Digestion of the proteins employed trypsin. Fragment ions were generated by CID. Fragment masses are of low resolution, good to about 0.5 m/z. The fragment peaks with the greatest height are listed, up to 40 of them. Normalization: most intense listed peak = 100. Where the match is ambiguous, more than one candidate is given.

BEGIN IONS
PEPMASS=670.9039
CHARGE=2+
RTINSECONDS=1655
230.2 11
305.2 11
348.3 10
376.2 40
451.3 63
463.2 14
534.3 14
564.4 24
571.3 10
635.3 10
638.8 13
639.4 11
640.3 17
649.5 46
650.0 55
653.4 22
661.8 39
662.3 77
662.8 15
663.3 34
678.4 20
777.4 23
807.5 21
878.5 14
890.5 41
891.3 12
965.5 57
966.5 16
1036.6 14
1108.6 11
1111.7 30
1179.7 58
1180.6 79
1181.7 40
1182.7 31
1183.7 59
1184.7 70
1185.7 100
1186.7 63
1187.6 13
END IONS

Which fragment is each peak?
prec-H2O^2 at 662.3, y1 at 451.3, b6 at 890.5, y2 at 564.4, b5 at 777.4, y4 at 807.5, y3 at 678.4, y5 at 878.5, b3 at 534.3, b2 at 463.2, b6 13C at 891.3, a4 at 635.3

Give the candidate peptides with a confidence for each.
(tmtpro)-SAAENLK(tmtpro)
Confidence in the match: very likely, 90%
Other contenders: (tmtpro)-ASAENLK(tmtpro) (long shot, 10%)

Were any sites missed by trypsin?
None present.